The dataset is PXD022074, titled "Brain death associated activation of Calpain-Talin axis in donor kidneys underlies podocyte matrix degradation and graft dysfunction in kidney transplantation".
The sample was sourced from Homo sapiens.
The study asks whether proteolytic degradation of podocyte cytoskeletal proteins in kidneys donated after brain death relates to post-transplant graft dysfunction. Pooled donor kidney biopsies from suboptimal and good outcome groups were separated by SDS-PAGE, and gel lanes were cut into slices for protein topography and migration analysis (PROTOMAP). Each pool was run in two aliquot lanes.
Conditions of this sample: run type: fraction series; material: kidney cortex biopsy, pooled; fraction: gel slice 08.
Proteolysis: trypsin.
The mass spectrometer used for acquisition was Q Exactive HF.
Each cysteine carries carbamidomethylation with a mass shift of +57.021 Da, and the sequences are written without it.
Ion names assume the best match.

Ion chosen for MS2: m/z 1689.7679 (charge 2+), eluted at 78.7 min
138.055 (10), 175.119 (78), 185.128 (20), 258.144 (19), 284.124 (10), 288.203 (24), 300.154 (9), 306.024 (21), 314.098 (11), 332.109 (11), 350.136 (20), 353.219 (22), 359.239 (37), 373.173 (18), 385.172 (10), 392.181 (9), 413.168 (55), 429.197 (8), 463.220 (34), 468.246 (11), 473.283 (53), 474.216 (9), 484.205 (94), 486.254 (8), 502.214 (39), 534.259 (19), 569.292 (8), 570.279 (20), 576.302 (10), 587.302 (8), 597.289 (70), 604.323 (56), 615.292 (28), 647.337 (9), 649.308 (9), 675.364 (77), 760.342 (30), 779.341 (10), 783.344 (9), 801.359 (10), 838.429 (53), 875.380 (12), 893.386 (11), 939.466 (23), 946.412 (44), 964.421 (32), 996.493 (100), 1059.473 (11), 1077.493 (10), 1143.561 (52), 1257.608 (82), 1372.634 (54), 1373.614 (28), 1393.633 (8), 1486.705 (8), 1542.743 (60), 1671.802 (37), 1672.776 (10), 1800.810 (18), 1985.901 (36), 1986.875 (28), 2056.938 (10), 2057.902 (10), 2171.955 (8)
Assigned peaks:
- 175.119: y1+
- 288.203: y2+
- 359.239: y3+
- 473.283: y4+
- 604.323: y5+
- 675.364: y6+
- 838.429: y7+
- 939.466: y8+
- 996.493: y9+
- 1143.561: y10+
- 1257.608: y11+
- 1372.634: y12+
- 1542.743: y14+
- 1671.802: y15+
- 1800.810: y16+
- 1985.901: y18+
- 2056.938: y19+
- 332.109: b3+
- 502.214: b5+
- 615.292: b6+
- 893.386: b8+
- 964.421: b9+
- 1077.493: b10+
- 1393.633: b13+
- 587.302: y5-NH3+
- 1373.614: y25-H2O++
- 314.098: b3-H2O+
- 413.168: b4-H2O+
- 484.205: b5-H2O+
- 597.289: b6-H2O+
- 760.342: b7-H2O+
- 875.380: b8-H2O+
- 946.412: b9-H2O+
- 474.216: a5+
- 185.128: int(AL)
- 258.144: int(SVA)
- 300.154: int(DAI)
- 350.136: int(YDA)
- 373.173: int(DSVA)
- 392.181: int(LYD)
- 429.197: int(EEGI)
- 463.220: int(ALYD)
Proposed sequence: EDSVALYDAIMNAGQEEGIDNFGTYAMNALR
Posterior probability: 99%
Molecular formula: C144H220N38O52S2 | Mass error: +1.0 ppm | Intensity explained: 85% | Bond coverage: 23 of 30 | Protein's organism: Homo sapiens | Neutral mass: 3377.521 Da | Order taken from the database: E1-S3, V4-A5, Y7-D8, M11-N12, G14-Q15, G18-I19